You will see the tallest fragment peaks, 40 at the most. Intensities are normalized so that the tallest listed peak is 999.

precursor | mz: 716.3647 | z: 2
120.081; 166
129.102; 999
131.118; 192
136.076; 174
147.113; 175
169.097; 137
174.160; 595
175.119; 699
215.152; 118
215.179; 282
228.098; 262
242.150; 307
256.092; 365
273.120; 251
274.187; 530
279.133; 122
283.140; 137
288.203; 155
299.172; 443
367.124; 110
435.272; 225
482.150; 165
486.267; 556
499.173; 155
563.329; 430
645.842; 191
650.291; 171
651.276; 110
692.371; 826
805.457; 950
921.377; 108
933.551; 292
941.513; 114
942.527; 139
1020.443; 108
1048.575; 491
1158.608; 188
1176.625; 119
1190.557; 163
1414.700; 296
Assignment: (+26.02)-DNQDKLEQFIR
Certainty: fairly high
PTMs: an acetaldehyde adduct on the N-terminus
Theoretical neutral mass: 1430.7154 Da
Mass error: -0.4 ppm
Matched intensity: 47%
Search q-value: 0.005
Organism: Mus musculus
Neutral mass: 1430.715 Da
Fragment ions:
120.081  imm. F
175.119  y1
228.098  a2
256.092  b2
288.203  y2
367.124  b3-NH3
435.272  y3
482.150  b4-NH3
499.173  b4
563.329  y4
645.842  y10^2
692.371  y5
805.457  y6
933.551  y7
1048.575  y8
1176.625  y9

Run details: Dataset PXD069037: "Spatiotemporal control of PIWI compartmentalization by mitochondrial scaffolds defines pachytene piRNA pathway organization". Source organism: Mus musculus. The sample: material: testis; genotype: wild type; time: adult; extract: immunoprecipitate. Cleaved with trypsin. Which instrument? Q Exactive. Charge deconvolution was applied to those fragments whose charge was readable.